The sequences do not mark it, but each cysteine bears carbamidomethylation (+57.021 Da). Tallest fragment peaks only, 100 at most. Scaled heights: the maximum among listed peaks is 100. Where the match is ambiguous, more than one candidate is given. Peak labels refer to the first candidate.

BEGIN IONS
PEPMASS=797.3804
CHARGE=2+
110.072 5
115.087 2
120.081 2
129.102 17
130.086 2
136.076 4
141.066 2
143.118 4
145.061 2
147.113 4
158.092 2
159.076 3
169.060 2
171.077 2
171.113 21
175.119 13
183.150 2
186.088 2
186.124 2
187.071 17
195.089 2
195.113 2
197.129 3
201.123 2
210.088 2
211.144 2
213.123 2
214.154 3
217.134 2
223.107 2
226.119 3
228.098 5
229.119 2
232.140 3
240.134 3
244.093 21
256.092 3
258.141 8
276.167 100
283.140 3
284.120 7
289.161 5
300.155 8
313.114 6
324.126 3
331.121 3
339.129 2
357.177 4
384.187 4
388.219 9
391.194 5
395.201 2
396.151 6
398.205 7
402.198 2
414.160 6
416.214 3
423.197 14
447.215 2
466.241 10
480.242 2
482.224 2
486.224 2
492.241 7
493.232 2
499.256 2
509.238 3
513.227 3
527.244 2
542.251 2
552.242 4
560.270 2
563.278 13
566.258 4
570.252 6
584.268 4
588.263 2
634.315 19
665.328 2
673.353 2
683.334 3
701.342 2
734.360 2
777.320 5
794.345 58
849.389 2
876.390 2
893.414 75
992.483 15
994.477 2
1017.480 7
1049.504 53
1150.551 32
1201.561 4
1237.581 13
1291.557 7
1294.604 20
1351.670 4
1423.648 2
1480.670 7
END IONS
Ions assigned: 141.066 TG-H2O internal; 143.118 a2; 145.061 GS internal; 158.092 y1-NH3; 159.076 TG internal; 169.060 GE-H2O internal; 171.113 b2; 175.119 y1; 187.071 GE internal; 244.093 GEG internal; 276.167 y2; 300.155 b3; 357.177 b4; 391.194 y3; 447.215 y8²⁺; 492.241 y4; 527.244 b6-H2O; 563.278 y5; 584.268 b7-H2O; 634.315 y6; 673.353 a8; 683.334 b8-H2O; 701.342 b8; 777.320 y7-NH3; 794.345 y7; 876.390 y8-NH3; 893.414 y8; 992.483 y9; 1049.504 y10; 1150.551 y11; 1237.581 y12; 1294.604 y13; 1423.648 y14; 1480.670 y15
First choice: IGEGSTGVVCAATDTR
Probability: 0.99
Modifications: only the fixed ones
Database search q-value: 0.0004
Observed mass: 1592.746 Da

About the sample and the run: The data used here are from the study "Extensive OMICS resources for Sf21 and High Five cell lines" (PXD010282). Organisms in this study: Spodoptera frugiperda and Trichoplusia ni. The sample: strain: Sf21; material: cells; extract: tryptic peptides, high pH reversed-phase prefractionated; method: MaxQuant Andromeda peak list, HCD FTMS. The proteins had been digested by trypsin. These are deconvoluted peaks, so an ion of higher charge, the precursor included, can appear at its 1+ m/z.